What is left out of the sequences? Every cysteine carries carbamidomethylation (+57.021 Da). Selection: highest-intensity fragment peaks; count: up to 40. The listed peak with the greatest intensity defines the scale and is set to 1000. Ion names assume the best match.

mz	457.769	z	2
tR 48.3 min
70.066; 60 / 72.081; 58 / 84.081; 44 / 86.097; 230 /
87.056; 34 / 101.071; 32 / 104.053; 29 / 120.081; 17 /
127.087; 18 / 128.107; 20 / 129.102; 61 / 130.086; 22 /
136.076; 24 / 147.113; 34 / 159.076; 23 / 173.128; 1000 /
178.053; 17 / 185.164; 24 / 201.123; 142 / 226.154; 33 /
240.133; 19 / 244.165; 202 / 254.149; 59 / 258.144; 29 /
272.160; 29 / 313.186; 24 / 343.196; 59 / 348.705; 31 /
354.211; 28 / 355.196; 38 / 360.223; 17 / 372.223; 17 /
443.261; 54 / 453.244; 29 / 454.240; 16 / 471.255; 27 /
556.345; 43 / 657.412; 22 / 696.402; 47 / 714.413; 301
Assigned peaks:
- 147.113: y1 +K
- 244.165: y2 +P
- 372.223: y3 +Q
- 443.261: y4 +A
- 556.345: y5 +L
- 714.413: y7 +GT
- 201.123: b2 +SI
- 258.144: b3 +G
- 129.102: y1-18
- 130.086: y1-17
- 226.154: y2-18
- 354.211: y3-18
- 355.196: y3-17
- 696.402: y7-18
- 348.705: y7-18^2
- 240.133: b3-18
- 173.128: a2
- 159.076: int GT
- 254.149: int IGT-18
- 272.160: int IGT
- 313.186: int LAQ
- 343.196: int GTLA
- 70.066: Imm-P
- 84.081: Imm-K-17
- 86.097: Imm-L/I
- 101.071: Imm-Q
Likeliest peptide: SIGTLAQPK
Estimated probability: 99%
Neutral mass: 913.523 Da | Order not fixed by the main ion series: S1-I2

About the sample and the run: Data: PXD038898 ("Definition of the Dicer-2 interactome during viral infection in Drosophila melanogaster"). Sampled organism(s): Drosophila melanogaster. Enzymatic digestion was performed using trypsin. The data come from Q Exactive.